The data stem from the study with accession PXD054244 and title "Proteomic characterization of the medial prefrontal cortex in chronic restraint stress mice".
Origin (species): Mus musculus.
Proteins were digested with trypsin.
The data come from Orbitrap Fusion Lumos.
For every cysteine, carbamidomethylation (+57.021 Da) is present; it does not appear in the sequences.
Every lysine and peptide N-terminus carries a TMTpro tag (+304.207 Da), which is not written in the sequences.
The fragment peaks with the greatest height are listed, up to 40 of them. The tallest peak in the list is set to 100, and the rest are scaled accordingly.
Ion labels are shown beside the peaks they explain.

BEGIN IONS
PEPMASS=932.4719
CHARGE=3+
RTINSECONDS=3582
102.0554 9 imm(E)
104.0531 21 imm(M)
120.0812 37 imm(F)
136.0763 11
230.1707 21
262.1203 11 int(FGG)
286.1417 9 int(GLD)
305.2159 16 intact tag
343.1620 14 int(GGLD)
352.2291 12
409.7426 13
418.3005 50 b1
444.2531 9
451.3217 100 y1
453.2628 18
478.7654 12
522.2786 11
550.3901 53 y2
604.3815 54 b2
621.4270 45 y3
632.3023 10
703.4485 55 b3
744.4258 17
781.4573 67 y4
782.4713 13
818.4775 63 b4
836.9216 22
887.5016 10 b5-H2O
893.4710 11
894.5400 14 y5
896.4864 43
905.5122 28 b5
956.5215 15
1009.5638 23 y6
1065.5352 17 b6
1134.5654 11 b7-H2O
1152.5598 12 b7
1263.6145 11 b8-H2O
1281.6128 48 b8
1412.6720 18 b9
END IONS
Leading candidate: LWVDSCSEMFGGLDICAVK
Confidence: 90%
Modifications: only the fixed ones
Molecular formula: C111[13C]14H197N25[15N]4O36S3
Calculated mass: 2794.3989 Da
Precursor error: -1.8 ppm
Matched intensity: 77%
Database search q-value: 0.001
Source protein: Synapsin-3 (Syn3, Q8JZP2)
Residues: 333-351
Taxon: Mus musculus
Neutral mass: 2794.394 Da
Residues whose order the peaks leave open: F10-L13